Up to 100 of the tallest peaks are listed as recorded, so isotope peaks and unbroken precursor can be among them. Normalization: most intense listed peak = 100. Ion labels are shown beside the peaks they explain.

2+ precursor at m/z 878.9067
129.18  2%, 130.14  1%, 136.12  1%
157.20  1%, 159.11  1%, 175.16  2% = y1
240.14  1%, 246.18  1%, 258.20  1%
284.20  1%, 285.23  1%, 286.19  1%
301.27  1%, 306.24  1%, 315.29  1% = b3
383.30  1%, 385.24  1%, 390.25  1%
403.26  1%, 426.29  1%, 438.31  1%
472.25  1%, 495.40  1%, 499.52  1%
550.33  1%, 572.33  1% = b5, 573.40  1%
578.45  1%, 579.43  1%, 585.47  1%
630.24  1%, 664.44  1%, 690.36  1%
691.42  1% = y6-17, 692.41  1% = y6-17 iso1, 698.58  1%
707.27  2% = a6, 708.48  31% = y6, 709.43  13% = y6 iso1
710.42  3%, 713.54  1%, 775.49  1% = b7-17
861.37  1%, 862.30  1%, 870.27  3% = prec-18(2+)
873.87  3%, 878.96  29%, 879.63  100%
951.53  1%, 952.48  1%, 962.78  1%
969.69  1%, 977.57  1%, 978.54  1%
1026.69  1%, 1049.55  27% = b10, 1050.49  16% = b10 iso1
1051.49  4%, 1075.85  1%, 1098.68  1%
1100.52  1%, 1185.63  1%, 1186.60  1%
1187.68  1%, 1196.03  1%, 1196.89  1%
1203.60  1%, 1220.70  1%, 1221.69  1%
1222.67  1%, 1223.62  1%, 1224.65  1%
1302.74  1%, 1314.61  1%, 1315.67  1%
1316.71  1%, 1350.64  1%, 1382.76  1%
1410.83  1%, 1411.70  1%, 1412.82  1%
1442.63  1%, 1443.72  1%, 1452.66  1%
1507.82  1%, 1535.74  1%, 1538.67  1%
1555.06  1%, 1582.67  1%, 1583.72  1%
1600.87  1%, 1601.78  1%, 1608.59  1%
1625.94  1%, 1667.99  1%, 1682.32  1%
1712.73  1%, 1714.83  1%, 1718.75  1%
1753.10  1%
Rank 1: ASRQEYGAADPGFTMR
How sure: 0.99
Molecular formula: C74H113N23O25S | Mass error: -0.6 ppm | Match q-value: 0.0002 | Protein: Leucine-rich repeat and calponin homology domain-containing protein 2 (Lrch2, Q3UMG5) | Protein's organism: Mus musculus | Order taken from the database: A1-R3, Q4-E5, Y6-D10, P11-M15

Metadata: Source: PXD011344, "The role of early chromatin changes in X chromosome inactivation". Sample origin: Mus musculus. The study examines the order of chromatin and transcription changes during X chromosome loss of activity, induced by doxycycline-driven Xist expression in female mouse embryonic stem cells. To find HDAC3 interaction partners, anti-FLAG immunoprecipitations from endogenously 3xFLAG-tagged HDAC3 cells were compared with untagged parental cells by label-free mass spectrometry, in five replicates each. Recorded for this sample: strain: TX1072 female embryonic stem cell line or derived clone; material: embryonic stem cell nuclear extract; extract: anti-FLAG immunoprecipitation, on-bead digest. enzyme=trypsin. Acquisition: HCD on Orbitrap Fusion. The fragment scans are low resolution (about ±0.5 m/z).